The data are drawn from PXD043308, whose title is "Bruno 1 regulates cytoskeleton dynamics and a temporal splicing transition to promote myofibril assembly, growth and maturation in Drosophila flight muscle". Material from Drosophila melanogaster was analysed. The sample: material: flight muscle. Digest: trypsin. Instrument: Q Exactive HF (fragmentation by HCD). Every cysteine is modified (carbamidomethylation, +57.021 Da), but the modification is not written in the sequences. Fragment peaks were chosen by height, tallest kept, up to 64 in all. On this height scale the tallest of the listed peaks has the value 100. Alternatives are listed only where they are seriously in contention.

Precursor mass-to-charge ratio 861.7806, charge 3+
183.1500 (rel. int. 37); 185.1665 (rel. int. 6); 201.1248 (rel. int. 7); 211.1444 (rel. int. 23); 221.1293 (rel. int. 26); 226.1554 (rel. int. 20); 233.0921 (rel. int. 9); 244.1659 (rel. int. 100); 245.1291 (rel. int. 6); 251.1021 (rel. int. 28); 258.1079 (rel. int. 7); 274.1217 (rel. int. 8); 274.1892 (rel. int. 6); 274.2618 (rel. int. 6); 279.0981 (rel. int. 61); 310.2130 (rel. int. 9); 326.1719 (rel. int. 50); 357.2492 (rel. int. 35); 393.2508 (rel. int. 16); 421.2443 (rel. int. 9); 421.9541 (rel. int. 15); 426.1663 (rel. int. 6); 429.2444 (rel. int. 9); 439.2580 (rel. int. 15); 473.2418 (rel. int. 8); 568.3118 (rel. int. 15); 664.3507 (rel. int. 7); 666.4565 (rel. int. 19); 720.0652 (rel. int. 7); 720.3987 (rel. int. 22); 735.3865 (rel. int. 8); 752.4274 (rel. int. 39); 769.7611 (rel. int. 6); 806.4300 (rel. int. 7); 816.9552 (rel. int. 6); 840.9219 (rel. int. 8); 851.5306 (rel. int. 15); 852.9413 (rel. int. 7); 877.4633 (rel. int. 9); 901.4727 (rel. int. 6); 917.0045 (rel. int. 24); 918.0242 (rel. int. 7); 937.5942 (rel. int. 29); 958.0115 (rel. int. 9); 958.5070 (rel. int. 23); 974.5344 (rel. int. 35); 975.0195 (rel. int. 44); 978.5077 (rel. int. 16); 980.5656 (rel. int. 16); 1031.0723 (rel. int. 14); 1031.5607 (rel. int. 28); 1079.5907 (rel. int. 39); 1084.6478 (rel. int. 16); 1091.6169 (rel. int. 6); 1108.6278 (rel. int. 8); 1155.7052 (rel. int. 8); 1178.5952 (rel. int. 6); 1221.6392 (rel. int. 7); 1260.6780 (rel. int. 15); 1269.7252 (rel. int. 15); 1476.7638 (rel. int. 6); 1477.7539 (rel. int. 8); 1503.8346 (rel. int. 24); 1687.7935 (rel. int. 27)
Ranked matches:
1. YDFPLDISEPHNAFPDRLVLPK | 99%
Mods: none
Molecular formula: C121H179N29O34
Monoisotopic mass: 2582.3169 Da
Explained intensity: 58%
Cleavages seen: 13 of 21
Source protein: Larval serum protein 1 gamma chain (Lsp1gamma, P11997)
Residues: 653-674
Taxon: Drosophila melanogaster
Precursor neutral mass: 2582.320 Da
Ion assignments: 183.15 (int PL-CO); 201.12 (int IS); 211.14 (int PL); 226.16 (y2-H2O); 244.17 (y2); 245.13 (int FP); 251.10 (a2); 279.10 (b2); 310.21 (int VLP); 326.17 (int PLD); 357.25 (y3); 426.17 (b3); 439.26 (int PLDI); 473.24 (int DFPL); 720.07 (y19³⁺); 752.43 (y13²⁺); 816.96 (y14²⁺); 917.00 (y16²⁺); 937.59 (y8); 974.53 (y17²⁺); 1031.07 (y18²⁺); 1079.59 (y19²⁺); 1084.65 (y9); 1155.71 (y10); 1269.73 (y11); 1503.83 (y13)